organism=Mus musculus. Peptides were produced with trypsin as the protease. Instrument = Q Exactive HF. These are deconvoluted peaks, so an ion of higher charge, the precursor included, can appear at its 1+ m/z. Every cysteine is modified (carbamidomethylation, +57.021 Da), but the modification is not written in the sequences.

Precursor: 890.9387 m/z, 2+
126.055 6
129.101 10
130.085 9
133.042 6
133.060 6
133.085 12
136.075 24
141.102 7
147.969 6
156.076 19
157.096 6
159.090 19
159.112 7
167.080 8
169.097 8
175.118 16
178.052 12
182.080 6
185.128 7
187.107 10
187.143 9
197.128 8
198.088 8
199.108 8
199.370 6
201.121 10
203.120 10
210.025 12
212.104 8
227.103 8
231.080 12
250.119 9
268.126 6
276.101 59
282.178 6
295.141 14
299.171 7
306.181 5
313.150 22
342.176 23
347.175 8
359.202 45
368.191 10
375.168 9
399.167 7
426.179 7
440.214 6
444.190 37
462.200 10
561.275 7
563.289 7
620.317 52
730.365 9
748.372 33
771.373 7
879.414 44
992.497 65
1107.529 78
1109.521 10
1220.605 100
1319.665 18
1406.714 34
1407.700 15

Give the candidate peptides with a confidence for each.
SGMVSVLDLMQGGFPSR
Reliability: firm

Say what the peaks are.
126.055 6 ?
129.101 10 ?
130.085 9 ?
133.042 6 ?
133.060 6 ?
133.085 12 ?
136.075 24 ?
141.102 7 ?
147.969 6 ?
156.076 19 ?
157.096 6 ?
159.090 19 ?
159.112 7 int VS-CO
167.080 8 ?
169.097 8 int VS-H2O
175.118 16 y1
178.052 12 ?
182.080 6 ?
185.128 7 ?
187.107 10 int VS
187.143 9 ?
197.128 8 ?
198.088 8 ?
199.108 8 ?
199.370 6 ?
201.121 10 ?
203.120 10 ?
210.025 12 ?
212.104 8 ?
227.103 8 ?
231.080 12 ?
250.119 9 ?
268.126 6 ?
276.101 59 b3
282.178 6 ?
295.141 14 ?
299.171 7 ?
306.181 5 ?
313.150 22 ?
342.176 23 y3-NH3
347.175 8 a4
359.202 45 y3
368.191 10 ?
375.168 9 b4
399.167 7 ?
426.179 7 ?
440.214 6 y8 2+
444.190 37 b5-H2O
462.200 10 b5
561.275 7 b6
563.289 7 y5
620.317 52 y6
730.365 9 y7-H2O
748.372 33 y7
771.373 7 b8-H2O
879.414 44 y8
992.497 65 y9
1107.529 78 y10
1109.521 10 ?
1220.605 100 y11
1319.665 18 y12
1406.714 34 y13
1407.700 15 ?

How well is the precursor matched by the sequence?
-1.1 ppm, based on a calculated m/z of 890.9397.

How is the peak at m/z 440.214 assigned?
It is y8 2+ at m/z 440.214: the last 8 residues (MQGGFPSR), charge 2+.